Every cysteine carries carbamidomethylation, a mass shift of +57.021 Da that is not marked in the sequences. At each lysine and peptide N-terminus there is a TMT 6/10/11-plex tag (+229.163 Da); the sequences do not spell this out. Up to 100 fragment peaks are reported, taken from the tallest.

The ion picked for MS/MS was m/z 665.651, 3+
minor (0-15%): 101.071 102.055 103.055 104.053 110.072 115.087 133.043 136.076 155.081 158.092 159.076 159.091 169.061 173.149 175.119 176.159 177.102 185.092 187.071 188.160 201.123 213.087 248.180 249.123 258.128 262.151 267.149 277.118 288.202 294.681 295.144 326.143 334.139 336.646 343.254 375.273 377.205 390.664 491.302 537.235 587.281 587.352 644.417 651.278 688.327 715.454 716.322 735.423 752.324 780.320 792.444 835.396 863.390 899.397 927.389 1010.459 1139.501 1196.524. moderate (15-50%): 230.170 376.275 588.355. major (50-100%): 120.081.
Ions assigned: imm(E) (102.055), imm(M) (104.053), imm(F) (120.081), imm(C(cam)) (133.043), int EG-CO (159.076), int EG-H2O (169.061), int PD-CO (185.092), int EG (187.071), int PD (213.087), whole tag (230.170), int EF-CO (249.123), int FF-CO (267.149), int EF (277.118), y3++ (294.681), int FF (295.144), int FEG (334.139), y1 (376.275), b1 (377.205), y2 (491.302), b2 (537.235), b3-CH4SO (587.281), y3 (588.355), b3 (651.278), b4-CH4SO (716.322), y4 (735.423), a4 (752.324), b4 (780.320), y5 (792.444), b5-CH4SO (863.390), a5 (899.397), b5 (927.389), b6-CH4SO (1010.459), b7-CH4SO (1139.501), b8-CH4SO (1196.524)
Interpretation: M[Oxidation]CNEFFEGFPDK, confident
Modified residues: oxidation on M1
Elemental formula: C84[13C]8H133N17[15N]2O26S2
Explained intensity: 81%
Cleavages seen: 10 of 11
Protein match: Protein S100-A4 (S100A4, P26447)
Species: Homo sapiens
Observed mass: 1993.931 Da
Specificity: one end was not made by the enzyme

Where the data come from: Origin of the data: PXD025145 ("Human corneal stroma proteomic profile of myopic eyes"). In terms of species, the sample is from Homo sapiens. Cross-sectional case-control study comparing the corneal stroma proteome of eyes with low versus high myopia, using lenticules removed during small incision lenticule extraction surgery. Nine eyes per group were pooled into three mixtures per group, labelled with TMT and analysed together in one multiplex split into fractions; key proteins were validated by PRM. Recorded for this sample: run type: fraction series; material: corneal stroma tissue (surgical lenticule); clinical group: myopia; tmt channels: low myopia (3 pools) and high myopia (3 pools); fraction: fraction 5. Digestion enzyme: trypsin. Instrument = Q Exactive; fragmentation = HCD.